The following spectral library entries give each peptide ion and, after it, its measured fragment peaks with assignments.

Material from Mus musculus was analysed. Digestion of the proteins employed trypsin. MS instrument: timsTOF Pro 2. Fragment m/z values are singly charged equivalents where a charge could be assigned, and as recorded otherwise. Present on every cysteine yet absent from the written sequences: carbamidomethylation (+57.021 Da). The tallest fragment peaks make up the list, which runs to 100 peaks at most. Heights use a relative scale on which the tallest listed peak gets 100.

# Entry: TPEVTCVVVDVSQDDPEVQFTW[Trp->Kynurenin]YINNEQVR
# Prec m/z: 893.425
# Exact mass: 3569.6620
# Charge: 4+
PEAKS
[331.125 9] = internal-SQD
[398.511 3]
[402.246 10] = y3
[427.217 4] = b4
[446.151 10] = internal-SQDD
[457.155 3] = internal-DDPE
[527.206 3]
[528.263 7] = b5
[530.508 3]
[531.285 12] = y4
[545.221 9]
[602.306 6]
[605.292 3]
[660.238 6]
[663.819 6] = y10^2
[666.310 5]
[684.285 8]
[688.297 6] = b6
[696.356 4]
[702.333 4]
[707.842 7]
[723.327 3]
[737.338 4]
[759.311 3]
[759.372 50] = y6
[771.310 4]
[783.440 5]
[787.361 53] = b7
[787.430 3]
[808.094 4]
[814.887 3]
[815.881 4]
[857.805 3]
[858.383 4]
[868.014 3]
[872.456 34] = y7
[886.431 100] = b8
[888.922 4] = parent-18^4
[895.168 4]
[899.394 6]
[901.560 3]
[909.425 3]
[985.448 9]
[985.502 45] = b9
[1001.468 4]
[1010.548 3]
[1012.986 3] = y16-17^2
[1013.475 3]
[1035.515 8]
[1035.525 15] = y8
[1035.977 3]
[1050.993 4]
[1070.503 4] = y17-17^2
[1071.493 3]
[1100.525 38] = b10
[1100.537 41]
[1134.518 4] = y18-17^2
[1143.047 11] = y18^2
[1178.045 9] = y19-17^2
[1186.552 35] = y19^2
[1188.067 8]
[1199.595 34] = b11
[1199.606 22]
[1201.041 4]
[1225.588 9] = y9
[1225.612 7]
[1268.606 5] = b12-18
[1286.620 44] = b12
[1286.646 3]
[1289.641 11]
[1601.766 12] = y12
[1647.750 4]
[1701.815 6]
[1925.952 4]
[1926.937 48] = y15
[2041.969 26] = y16
[2156.998 29] = y17
[2245.037 6] = b20
[2286.060 25]
[2287.033 4]
[2337.056 3]
[2339.004 4]
[2346.063 9] = b21
[2367.035 4]
[2374.048 9]
[2518.136 7] = b22-18
[2586.216 6] = y21
[2668.251 7] = y22-17
[2672.247 5]
[2680.220 3]
[2691.184 8]
[2805.257 5]
[2894.886 5]
[3534.605 9]
[3540.304 4]
[3553.642 5]
[3598.991 3]
[3600.632 7]
[3623.515 4]
[3817.847 4]
//
P(correct): 85%

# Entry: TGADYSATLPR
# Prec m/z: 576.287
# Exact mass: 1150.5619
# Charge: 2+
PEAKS
[230.104 7]
[249.083 4]
[251.098 3]
[258.102 5]
[272.166 4]
[279.096 4]
[281.102 5]
[293.111 3]
[330.149 4]
[345.140 23] = b4
[359.202 4]
[383.194 5]
[385.258 8] = y3
[395.193 5]
[402.165 6]
[404.224 12] = y7^2
[406.235 4]
[419.158 7]
[421.176 5]
[432.207 6]
[432.700 5]
[474.239 5]
[480.209 15] = a5
[486.302 27] = y4
[490.194 9] = b5-18
[492.282 5]
[508.201 17] = b5
[512.258 5]
[518.254 7]
[524.763 11]
[539.249 6]
[557.339 48] = y5
[561.251 5]
[566.236 11]
[580.767 7]
[582.766 6]
[619.320 6]
[622.324 7]
[629.323 9]
[630.331 16]
[644.371 99] = y6
[654.381 18]
[658.239 4]
[688.362 3]
[689.390 4]
[694.337 21]
[729.393 11]
[750.347 3]
[751.359 17]
[766.381 5]
[781.331 4]
[783.366 6]
[794.412 6]
[799.427 5]
[800.430 8]
[807.434 38] = y7
[818.435 5]
[821.386 20]
[862.391 10] = b9-18
[864.403 10]
[876.444 9]
[879.424 5]
[891.414 6]
[894.455 10]
[916.398 10]
[922.388 9]
[922.465 50] = y8
[940.398 8]
[946.336 8]
[956.503 33]
[964.487 34]
[977.497 6]
[981.382 5]
[985.455 12]
[993.501 11] = y9
[1002.446 7]
[1032.502 4] = y10-18
[1038.545 5]
[1049.514 10]
[1051.535 7]
[1055.454 6]
[1090.425 7]
[1101.434 6]
[1133.544 88]
[1147.543 41]
[1149.492 22]
[1151.562 100] = parent
[1157.508 20]
[1161.632 11]
[1162.537 13]
[1167.567 31]
[1169.517 12]
[1279.603 5]
[1295.627 6]
[1314.585 10]
[1330.534 4]
[1392.713 5]
[1471.691 3]
[1556.766 5]
[1614.856 13]
//
P(correct): 99%